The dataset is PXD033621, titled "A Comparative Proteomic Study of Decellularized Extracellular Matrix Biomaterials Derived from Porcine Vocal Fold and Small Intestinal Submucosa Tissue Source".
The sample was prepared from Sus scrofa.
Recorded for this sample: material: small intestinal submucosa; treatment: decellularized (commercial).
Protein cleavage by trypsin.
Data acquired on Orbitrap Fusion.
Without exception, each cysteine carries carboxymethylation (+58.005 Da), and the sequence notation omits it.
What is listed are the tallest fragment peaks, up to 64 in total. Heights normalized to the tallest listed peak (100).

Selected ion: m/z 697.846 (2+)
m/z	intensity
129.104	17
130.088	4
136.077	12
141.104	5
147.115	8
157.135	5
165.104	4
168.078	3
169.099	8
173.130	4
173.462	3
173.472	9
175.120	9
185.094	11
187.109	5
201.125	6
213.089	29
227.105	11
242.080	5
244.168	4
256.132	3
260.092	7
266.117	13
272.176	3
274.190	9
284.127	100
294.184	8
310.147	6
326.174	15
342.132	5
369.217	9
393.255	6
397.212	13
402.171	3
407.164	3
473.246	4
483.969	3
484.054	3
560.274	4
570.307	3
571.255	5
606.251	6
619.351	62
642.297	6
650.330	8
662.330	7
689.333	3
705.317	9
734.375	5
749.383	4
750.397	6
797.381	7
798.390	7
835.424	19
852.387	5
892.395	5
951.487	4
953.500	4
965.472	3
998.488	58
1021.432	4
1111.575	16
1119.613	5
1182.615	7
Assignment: DPAIYTDPEVFK
Certainty: 99%
Close rivals: -
Molecular formula: C65H95N13O21
Monoisotopic mass: 1393.6765 Da
Share of listed intensity explained: 71%
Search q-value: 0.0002
Measured neutral mass: 1393.677 Da
Stretches of unproven order: D1-P2, P8-E9
Marked peaks:
| m/z | ion |
|---|---|
| 147.115 | y1 |
| 294.184 | y2 |
| 393.255 | y3 |
| 619.351 | y5 |
| 734.375 | y6 |
| 835.424 | y7 |
| 998.488 | y8 |
| 1111.575 | y9 |
| 1182.615 | y10 |
| 213.089 | b2 |
| 284.127 | b3 |
| 397.212 | b4 |
| 560.274 | b5 |
| 129.104 | y1-H2O |
| 130.088 | y1-NH3 |
| 266.117 | b3-H2O |
| 185.094 | a2 |
| 256.132 | a3 |
| 369.217 | a4 |
| 689.333 | parent-NH3++ |
| 141.104 | internal PA-CO |
| 169.099 | internal PA |
| 227.105 | internal PE |
| 326.174 | internal PEV |
| 342.132 | internal DPE |
| 473.246 | internal PEVF |
| 136.077 | Y immonium |